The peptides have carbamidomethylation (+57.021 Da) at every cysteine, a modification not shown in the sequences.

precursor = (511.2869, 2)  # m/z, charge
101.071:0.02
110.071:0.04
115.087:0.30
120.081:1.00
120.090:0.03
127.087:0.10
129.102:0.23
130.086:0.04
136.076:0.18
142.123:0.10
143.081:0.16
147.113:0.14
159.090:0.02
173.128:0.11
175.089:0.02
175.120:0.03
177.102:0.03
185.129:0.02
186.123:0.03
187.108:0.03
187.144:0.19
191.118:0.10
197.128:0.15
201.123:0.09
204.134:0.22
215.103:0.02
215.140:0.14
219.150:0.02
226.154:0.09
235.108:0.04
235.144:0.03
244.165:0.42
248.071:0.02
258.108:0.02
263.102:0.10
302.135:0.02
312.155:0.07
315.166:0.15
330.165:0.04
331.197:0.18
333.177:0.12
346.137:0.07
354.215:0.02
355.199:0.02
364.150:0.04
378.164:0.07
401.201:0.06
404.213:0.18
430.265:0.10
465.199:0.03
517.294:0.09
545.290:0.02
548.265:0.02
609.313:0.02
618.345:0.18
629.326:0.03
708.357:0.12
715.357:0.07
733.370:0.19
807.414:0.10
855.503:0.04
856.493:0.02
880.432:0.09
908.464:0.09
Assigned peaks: {"y1 +K": 147.113, "y2 +P": 244.165, "y3 +S": 331.197, "y4 +V": 430.265, "y5 +D": 545.290, "y6 +Y": 708.357, "y7 +V": 807.414, "y7^2": 404.213, "y8 +T": 908.464, "b2 +IT": 215.140, "y1-H2O": 129.102, "y1-NH3": 130.086, "y2-H2O": 226.154, "b2-H2O": 197.128, "a2": 187.144, "DVS internal": 302.135, "VYD internal": 378.164, "YDVS internal": 465.199, "immonium Y": 136.076}
ID: ITVYDVSPK 90%
Mass error: +9.9 ppm | Explained intensity: 38% | Source protein: Pyridine nucleotide-disulfide oxidoreductase (ndi-1, Q7RXQ5) | Position in protein: 265-273 | Species: Neurospora crassa | Residues whose order the peaks leave open: none

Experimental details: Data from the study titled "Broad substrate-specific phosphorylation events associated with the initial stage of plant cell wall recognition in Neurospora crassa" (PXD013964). The biological material was derived from Neurospora crassa. Sample conditions: strain: FGSC 2489; genotype: wild type; medium: Vogel's salts, pre-grown on 2% sucrose; treatment: glucomannodextrins; dose: 2 mM; time: 2 minute. Proteins were cut into peptides with trypsin. The data come from Q Exactive.